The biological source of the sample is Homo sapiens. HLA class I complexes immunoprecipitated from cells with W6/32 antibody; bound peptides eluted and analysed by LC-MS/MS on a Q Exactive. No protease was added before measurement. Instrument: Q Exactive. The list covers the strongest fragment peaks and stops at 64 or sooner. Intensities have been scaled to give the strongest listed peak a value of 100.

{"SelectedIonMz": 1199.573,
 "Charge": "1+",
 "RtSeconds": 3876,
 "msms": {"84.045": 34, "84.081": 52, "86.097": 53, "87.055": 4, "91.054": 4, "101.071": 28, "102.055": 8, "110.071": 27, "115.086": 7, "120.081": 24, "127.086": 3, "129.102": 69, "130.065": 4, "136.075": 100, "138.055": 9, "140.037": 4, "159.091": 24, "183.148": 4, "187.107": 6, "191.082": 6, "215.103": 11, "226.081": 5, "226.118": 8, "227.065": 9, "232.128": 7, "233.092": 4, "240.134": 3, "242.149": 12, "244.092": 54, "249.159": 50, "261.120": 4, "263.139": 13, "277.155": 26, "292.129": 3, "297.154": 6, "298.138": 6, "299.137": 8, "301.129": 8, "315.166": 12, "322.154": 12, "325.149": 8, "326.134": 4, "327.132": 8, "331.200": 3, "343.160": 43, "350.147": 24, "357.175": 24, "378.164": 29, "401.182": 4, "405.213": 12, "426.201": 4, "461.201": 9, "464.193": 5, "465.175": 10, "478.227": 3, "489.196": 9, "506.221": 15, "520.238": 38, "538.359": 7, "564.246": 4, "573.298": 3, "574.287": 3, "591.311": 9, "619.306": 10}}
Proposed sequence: YIQDVYWNV - confident
PTMs: none
Molecular formula: C58H78N12O16
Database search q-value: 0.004
Source protein: GPI alpha-1,6-mannosyltransferase 2 (PIGV, Q9NUD9)
Organism: Homo sapiens
Residues whose order the peaks leave open: Y1-I2, Y6-W7, N8-V9
Ion assignments: imm(Q-NH3) 84.045 | imm(L/I) 86.097 | imm(N) 87.055 | imm(Q) 101.071 | imm(Y) 136.075 | imm(W) 159.091 | y2 232.128 | a2 249.159 | b2 277.155 | int. QDV 343.160 | int. IQD 357.175 | int. DVY 378.164 | b3 405.213 | int. YWN 464.193 | int. QDVY 506.221 | b4 520.238 | y4-NH3 564.246 | a5 591.311 | b5 619.306